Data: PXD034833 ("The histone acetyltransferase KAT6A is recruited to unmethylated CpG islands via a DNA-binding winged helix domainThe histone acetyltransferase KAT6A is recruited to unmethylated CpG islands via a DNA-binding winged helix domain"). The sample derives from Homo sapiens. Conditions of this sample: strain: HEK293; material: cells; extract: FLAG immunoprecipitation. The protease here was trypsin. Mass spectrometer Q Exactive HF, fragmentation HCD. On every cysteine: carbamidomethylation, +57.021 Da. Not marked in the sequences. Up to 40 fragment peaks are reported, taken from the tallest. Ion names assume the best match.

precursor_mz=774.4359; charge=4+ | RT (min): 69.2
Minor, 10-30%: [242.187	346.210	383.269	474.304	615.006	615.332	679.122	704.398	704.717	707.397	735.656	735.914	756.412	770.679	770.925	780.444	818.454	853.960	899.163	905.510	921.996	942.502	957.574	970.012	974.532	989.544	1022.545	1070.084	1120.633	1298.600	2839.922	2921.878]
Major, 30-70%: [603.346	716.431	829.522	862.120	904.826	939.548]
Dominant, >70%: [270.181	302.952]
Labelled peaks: 346.21 y4, 474.30 y5 +K, 603.35 y6 +E, 716.43 y7 +L, 829.52 y8 +I, 957.57 y9 +Q, 1120.63 y10 +Y, 922.00 y16(2+), 615.01 y16(3+), 862.12 y23(3+), 904.83 y24(3+) +K, 942.50 y25(3+) +I, 270.18 b3 +GVI, 383.27 b4 +I, 939.55 b9, 1070.08 y19-17(2+), 242.19 a3
Leading candidate: GVIIKGLEEITVHNKDEVYQILEKGAAK - fairly high, 90%
PTMs: none; Theoretical neutral mass: 3093.7074 Da; Precursor mass error: +2.3 ppm; Bonds covered: 12 of 27; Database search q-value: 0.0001; Protein: Kinesin-like protein KIF11 (KIF11, P52732); Order taken from the database: G1-I3, G6-E9, I10-V12, H13-V18, G25-K28